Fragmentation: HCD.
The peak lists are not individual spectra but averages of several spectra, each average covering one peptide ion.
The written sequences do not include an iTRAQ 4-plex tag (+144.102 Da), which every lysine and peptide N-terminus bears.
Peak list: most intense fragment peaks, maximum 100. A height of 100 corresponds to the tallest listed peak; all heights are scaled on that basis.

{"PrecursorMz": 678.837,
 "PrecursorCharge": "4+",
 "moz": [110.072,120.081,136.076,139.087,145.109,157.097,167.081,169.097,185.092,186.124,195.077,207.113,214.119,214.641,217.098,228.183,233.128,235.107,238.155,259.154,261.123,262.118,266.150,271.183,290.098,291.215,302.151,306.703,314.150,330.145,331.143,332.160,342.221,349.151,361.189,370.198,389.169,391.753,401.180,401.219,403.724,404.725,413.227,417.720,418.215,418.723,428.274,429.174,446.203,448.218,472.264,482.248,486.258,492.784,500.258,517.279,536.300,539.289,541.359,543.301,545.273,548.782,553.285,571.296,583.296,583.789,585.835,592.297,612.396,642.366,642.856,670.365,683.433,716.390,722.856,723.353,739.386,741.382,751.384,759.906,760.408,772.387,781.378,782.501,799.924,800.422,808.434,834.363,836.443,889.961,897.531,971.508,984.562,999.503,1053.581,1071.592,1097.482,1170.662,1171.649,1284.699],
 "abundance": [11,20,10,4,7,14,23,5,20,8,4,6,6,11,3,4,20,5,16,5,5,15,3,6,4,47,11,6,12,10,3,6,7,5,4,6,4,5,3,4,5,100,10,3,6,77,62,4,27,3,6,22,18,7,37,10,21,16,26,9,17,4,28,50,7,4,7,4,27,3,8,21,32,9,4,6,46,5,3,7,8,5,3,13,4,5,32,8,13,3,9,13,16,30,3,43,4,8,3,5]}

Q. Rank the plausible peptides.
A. GGPGSAVS[Phospho]PYPSFNVSSDVAALHK
Conf.: secure

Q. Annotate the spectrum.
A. 110.072 imm(H), 120.081 imm(F), 136.076 imm(Y), 145.109 whole tag, 157.097 int PS-CO, 167.081 int PS-H2O, 185.092 int PS, 186.124 int NV-CO, 207.113 int SF-CO, 214.119 int NV, 214.641 y2++, 217.098 int SF-H2O, 233.128 int PY-CO, 235.107 int SF, 259.154 b2, 261.123 int PY, 262.118 int FN, 271.183 y3++, 290.098 int SSD, 291.215 y1, 306.703 y4++, 314.150 int PSF-H2O, 331.143 int SFN-H2O, 332.160 int PSF, 342.221 y5++, 349.151 int SFN, 361.189 int FNV, 389.169 int VSSD, 391.753 y6++, 413.227 b4, 428.274 y2, 446.203 int PSFN, 448.218 int SFNV, 472.264 a5, 482.248 b5-H2O, 492.784 y8++, 500.258 b5, 536.300 y9++, 539.289 y14+++, 541.359 y3, 543.301 a6, 545.273 int PSFNV, 553.285 b6-H2O, 571.296 b6, 585.835 y10++, 612.396 y4, 642.366 a7, 642.856 y11++, 670.365 b7, 683.433 y5, 716.390 y12++, 739.386 b8-H3PO4, 759.906 y13++, 760.408 y13++ 13C, 782.501 y6, 799.924 y14-NH3++, 800.422 y14-NH3++ 13C, 808.434 y14++, 836.443 b9-H3PO4, 889.961 y15++, 897.531 y7, 984.562 y8, 999.503 b10-H3PO4, 1053.581 y9-H2O, 1071.592 y9, 1097.482 b10, 1170.662 y10, 1171.649 y10 13C, 1284.699 y11

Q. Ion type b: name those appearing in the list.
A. b2, b4, b5, b6, b7 and b10.

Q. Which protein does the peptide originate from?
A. Annexin A1 (Anxa1, P10107), residues 30 to 53.

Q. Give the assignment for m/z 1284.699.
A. The ion at m/z 1284.699 is y11, corresponding to the last 11 residues (NVSSDVAALHK), charge 1+.

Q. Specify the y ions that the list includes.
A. y1, y2, y3, y4, y5, y6, y7, y8, y9, y10, y11, y12, y13, y14 and y15.